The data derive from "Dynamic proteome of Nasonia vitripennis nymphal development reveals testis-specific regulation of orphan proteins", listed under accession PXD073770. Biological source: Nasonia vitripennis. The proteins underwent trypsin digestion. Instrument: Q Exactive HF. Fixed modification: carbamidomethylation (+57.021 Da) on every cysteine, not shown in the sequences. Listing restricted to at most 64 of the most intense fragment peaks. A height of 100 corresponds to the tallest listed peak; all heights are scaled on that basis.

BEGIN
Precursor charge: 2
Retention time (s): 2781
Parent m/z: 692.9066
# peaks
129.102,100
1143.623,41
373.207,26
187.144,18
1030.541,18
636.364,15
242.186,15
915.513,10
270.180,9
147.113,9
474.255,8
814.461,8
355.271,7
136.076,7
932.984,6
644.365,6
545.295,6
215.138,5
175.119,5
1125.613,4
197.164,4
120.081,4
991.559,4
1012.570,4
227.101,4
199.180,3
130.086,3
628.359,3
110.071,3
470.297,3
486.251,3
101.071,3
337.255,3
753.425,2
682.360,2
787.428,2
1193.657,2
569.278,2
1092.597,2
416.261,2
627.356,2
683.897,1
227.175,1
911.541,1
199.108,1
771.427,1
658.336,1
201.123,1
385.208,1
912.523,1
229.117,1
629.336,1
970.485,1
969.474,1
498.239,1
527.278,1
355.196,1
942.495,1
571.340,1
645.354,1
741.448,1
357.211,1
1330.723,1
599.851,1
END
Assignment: IKLDTGLVATPEK
P(correct): 99%
Modifications: none
Elemental formula: C62H109N15O20
Theoretical neutral mass: 1383.7973 Da
Mass error: +0.9 ppm
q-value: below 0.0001
From protein: Apolipophorins (100120378, A0A7M7G5E8)
Location: 1385-1397
Organism: Nasonia vitripennis
Order not fixed by the main ion series: P11-E12
Peaks accounted for: 129.102 is y1-H2O | 1143.623 is y11 | 373.207 is y3 | 1030.541 is y10 | 636.364 is y12²⁺ | 242.186 is b2 | 915.513 is y9 | 270.180 is int GLV | 147.113 is y1 | 474.255 is y4 | 814.461 is y8 | 355.271 is b3 | 644.365 is y6 | 545.295 is y5 | 1125.613 is y11-H2O | 227.101 is int PE | 130.086 is y1-NH3 | 628.359 is b6 | 470.297 is b4 | 337.255 is b3-H2O | 627.356 is y12-H2O²⁺ | 683.897 is precursor-H2O²⁺ | 199.108 is int TP | 201.123 is int LD-CO | 229.117 is int LD | 527.278 is y5-H2O | 355.196 is y3-H2O | 571.340 is b5 | 741.448 is b7 | 357.211 is int KLD
Probable second peptide in the scan: TITGFQTHTTPVLLAHGER, 3+, precursor 693.70. Ions: 175.119 is y1 | 215.138 is b2 | 498.239 is y4 | 569.278 is y5 | 682.360 is y6 | 1193.657 is y11 | 1330.723 is y12